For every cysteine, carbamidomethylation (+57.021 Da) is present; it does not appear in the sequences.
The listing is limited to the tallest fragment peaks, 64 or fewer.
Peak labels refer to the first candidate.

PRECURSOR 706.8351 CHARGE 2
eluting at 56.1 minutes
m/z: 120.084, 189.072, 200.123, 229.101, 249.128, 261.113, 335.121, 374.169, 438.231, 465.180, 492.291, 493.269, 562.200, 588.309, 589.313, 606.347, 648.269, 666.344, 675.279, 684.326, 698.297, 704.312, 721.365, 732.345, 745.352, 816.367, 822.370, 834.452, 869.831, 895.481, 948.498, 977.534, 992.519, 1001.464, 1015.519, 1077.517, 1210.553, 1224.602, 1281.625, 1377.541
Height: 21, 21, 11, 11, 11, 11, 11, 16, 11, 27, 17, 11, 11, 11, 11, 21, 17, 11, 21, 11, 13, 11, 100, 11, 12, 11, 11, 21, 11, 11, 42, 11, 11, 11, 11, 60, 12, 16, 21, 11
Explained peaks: y4 492.291 | y5 +N 606.347 | y6 +D 721.365 | y7 +I 834.452 | y8 +N 948.498 | y9 +E 1077.517 | y10 +F 1224.602 | y11 +G 1281.625 | b2 +MG 189.072 | b4 +FE 465.180 | y5-NH3 589.313 | b5-NH3 562.200 | b6-NH3 675.279
Candidates, best first:
1. MGFENIDNGFLR | 0.99
Calculated monoisotopic mass: 1411.6554 Da | Mass error: +0.2 ppm | Intensity explained: 55% | Backbone bonds with an ion: 8 of 11 | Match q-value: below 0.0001 | Organism: Mus musculus

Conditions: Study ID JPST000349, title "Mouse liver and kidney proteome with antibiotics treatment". In terms of species, the sample is from Mus musculus. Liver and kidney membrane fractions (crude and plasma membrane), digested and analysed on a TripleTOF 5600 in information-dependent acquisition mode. Digestion of the proteins employed trypsin. Instrument used: TripleTOF 5600.